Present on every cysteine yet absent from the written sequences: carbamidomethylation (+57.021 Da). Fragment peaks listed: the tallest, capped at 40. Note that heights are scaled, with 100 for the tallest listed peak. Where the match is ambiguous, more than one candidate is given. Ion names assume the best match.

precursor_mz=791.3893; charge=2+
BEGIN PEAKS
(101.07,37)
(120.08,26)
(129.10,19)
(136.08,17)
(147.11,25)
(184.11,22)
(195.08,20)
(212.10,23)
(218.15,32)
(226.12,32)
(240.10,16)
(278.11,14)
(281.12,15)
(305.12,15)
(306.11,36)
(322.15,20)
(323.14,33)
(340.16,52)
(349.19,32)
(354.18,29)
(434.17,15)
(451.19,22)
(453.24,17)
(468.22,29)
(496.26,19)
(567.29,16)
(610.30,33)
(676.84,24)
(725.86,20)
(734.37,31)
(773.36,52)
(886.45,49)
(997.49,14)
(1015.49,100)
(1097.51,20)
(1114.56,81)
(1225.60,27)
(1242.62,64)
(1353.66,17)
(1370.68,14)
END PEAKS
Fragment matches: [(147.11, "y1"), (218.15, "y2"), (349.19, "y3"), (496.26, "y4"), (610.30, "y5"), (773.36, "y6"), (886.45, "y7"), (1015.49, "y8"), (1114.56, "y9"), (1242.62, "y10"), (1370.68, "y11"), (734.37, "y12²⁺"), (212.10, "b2"), (340.16, "b3"), (468.22, "b4"), (567.29, "b5"), (129.10, "y1-H2O"), (997.49, "y8-H2O"), (1225.60, "y10-NH3"), (1353.66, "y11-NH3"), (676.84, "y11-H2O²⁺"), (725.86, "y12-NH3²⁺"), (195.08, "b2-NH3"), (322.15, "b3-H2O"), (323.14, "b3-NH3"), (451.19, "b4-NH3"), (184.11, "a2"), (226.12, "PQ internal"), (278.11, "YN internal"), (354.18, "PQQ internal"), (453.24, "PQQV internal"), (101.07, "imm Q"), (120.08, "imm F"), (136.08, "imm Y")]
Best hit: NPQQVELYNFMAK, 0.99
PTMs: none; Backbone bonds with an ion: 12 of 12; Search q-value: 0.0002; Observed mass: 1580.764 Da

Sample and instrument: Conditions of this sample: organism: Gallus gallus; fraction: high-pH fraction 7. The peptides come from proteins digested with trypsin. Instrument: Q Exactive; fragmentation: HCD.